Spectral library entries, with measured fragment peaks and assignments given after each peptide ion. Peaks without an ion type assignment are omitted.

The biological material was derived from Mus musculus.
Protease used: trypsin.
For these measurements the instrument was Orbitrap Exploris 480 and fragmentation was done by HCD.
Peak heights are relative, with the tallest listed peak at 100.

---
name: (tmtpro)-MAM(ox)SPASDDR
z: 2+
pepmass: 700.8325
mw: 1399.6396
mz: [158.093, 175.120, 256.131, 273.121, 290.148, 305.214, 405.174, 408.263, 436.257, 475.181, 479.300, 486.185, 507.295, 590.334, 643.271, 654.331, 660.298, 668.832, 677.365, 730.302, 741.365, 747.330, 830.369, 845.456, 901.406, 1047.516, 1162.543]
intensity: [4, 50, 3, 5, 61, 5, 5, 4, 14, 3, 3, 4, 11, 7, 4, 5, 22, 100, 10, 5, 6, 11, 4, 3, 11, 15, 5]
assignment: ["y1-NH3", "y1", "SPA internal", "y2-NH3", "y2", "tag ion", "y3", "a1", "b1", "y4-NH3", "a2", "PASDD internal", "b2", "b3-CH4SO", "y6-NH3", "b3", "y6", "parent-CH4SO++", "b4-CH4SO", "y7-NH3", "b4", "y7", "y8-CH4SO", "b6-CH4SO", "y9-CH4SO", "b8-CH4SO", "b9-CH4SO"]
Reliability: 0.99

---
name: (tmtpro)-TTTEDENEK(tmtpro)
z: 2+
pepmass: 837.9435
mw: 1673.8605
mz: [305.216, 378.270, 406.265, 451.323, 507.313, 562.354, 580.366, 590.351, 608.361, 677.382, 694.409, 709.409, 737.405, 805.443, 823.452, 828.938, 829.435, 852.432, 938.480, 981.476, 1049.515, 1067.525, 1095.519, 1168.571, 1196.565, 1224.562, 1269.622]
intensity: [52, 21, 51, 61, 19, 7, 38, 13, 30, 8, 44, 8, 37, 17, 48, 13, 23, 100, 38, 39, 7, 21, 37, 15, 10, 49, 29]
assignment: ["tag ion", "a1", "b1", "y1", "b2", "y2-H2O", "y2", "b3-H2O", "b3", "y3-NH3", "y3", "a4", "b4", "y4-H2O", "y4", "parent-H2O++", "parent-NH3++", "b5", "y5", "b6", "y6-H2O", "y6", "b7", "y7", "a8", "b8", "y8"]
Reliability: 0.99

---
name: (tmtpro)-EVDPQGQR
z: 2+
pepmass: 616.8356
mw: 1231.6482
mz: [158.094, 175.120, 186.089, 226.120, 283.142, 343.175, 360.201, 411.201, 434.260, 533.329, 568.286, 585.314, 648.357, 683.314, 799.412, 873.470]
intensity: [1, 6, 1, 4, 2, 2, 2, 2, 6, 3, 8, 100, 31, 1, 2, 1]
assignment: ["y1-NH3", "y1", "QG internal", "PQ internal", "PQG internal", "y3-NH3", "y3", "PQGQ internal", "b1", "b2", "y5-NH3", "y5", "b3", "y6-NH3", "y7", "b5"]
Reliability: 0.98

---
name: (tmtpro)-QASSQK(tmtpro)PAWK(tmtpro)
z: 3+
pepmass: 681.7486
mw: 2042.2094
mz: [305.216, 405.281, 433.275, 451.323, 504.314, 591.346, 619.875, 637.402, 678.379, 703.920, 708.443, 805.494, 806.437, 1238.742]
intensity: [29, 11, 26, 54, 18, 16, 38, 34, 13, 11, 8, 100, 16, 6]
assignment: ["tag ion", "a1", "b1", "y1", "b2", "b3", "b6++", "y2", "b4", "b8++", "y3", "y4", "b5", "b6"]
Reliability: 0.99

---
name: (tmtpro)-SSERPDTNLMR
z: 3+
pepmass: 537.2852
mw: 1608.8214
mz: [158.093, 175.120, 289.134, 305.216, 382.718, 419.244, 423.713, 479.283, 488.756, 493.250, 501.763, 533.289, 539.281, 596.303, 608.324, 616.325, 634.337, 652.846, 747.399, 749.365, 846.418, 985.494, 986.498, 1201.574]
intensity: [17, 100, 16, 10, 18, 8, 11, 8, 22, 11, 16, 9, 10, 45, 14, 7, 90, 16, 11, 16, 69, 10, 10, 9]
assignment: ["y1-NH3", "y1", "y2-NH3", "tag ion", "b4++", "y3", "y7++", "b2", "b6++", "y8-NH3++", "y8++", "y4", "b7++", "b8++", "b3", "y5-H2O", "y5", "b9++", "b4-NH3", "y6", "y7", "y8-NH3", "y8-NH3 iso1", "y10-NH3"]
Reliability: 0.99